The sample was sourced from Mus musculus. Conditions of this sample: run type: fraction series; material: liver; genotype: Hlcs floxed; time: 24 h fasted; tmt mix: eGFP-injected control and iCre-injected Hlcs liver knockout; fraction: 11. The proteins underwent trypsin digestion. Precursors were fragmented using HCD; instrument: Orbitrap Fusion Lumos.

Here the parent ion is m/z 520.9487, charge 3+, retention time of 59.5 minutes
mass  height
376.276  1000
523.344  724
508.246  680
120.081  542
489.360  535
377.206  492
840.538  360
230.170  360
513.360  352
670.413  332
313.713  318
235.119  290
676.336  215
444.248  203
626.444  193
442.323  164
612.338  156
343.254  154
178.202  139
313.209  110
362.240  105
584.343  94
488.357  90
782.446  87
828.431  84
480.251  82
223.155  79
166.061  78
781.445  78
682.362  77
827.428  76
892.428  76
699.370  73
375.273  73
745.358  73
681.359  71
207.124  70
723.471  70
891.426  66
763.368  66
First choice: [TMT6plex]-M[Oxidation]MPASQFFK[TMT6plex]
How sure: 98%
PTMs: a TMT 6/10/11-plex tag on the N-terminus, oxidation on M1 and a TMT 6/10/11-plex tag on K9 | Chemical formula: C66[13C]8H115N13[15N]2O17S2 | Calculated monoisotopic mass: 1559.8246 Da | Cleavages seen: 7 of 8 | Protein: Cytosolic 10-formyltetrahydrofolate dehydrogenase (Aldh1l1, Q8R0Y6) | Organism: Mus musculus | Measured neutral mass: 1559.824 Da | Stretches of unproven order: P3-A4
Explained peaks:
  120.081 imm(F)
  230.170 intact tag
  376.276 y1
  377.206 b1
  444.248 b2-CH4SO
  480.251 a2
  508.246 b2
  523.344 y2
  612.338 b4-CH4SO
  670.413 y3
  676.336 b4
  699.370 b5-CH4SO
  745.358 b5-H2O
  763.368 b5
  781.445 y4-NH3
  827.428 b6-CH4SO
  891.426 b6
Another precursor seems to contribute: [TMT6plex]-LVAIVDPHIK[TMT6plex]/3 at m/z 521.67, with b2 442.323, y2 489.360, b3 513.360, b4 626.444, y4 723.471, b6 840.538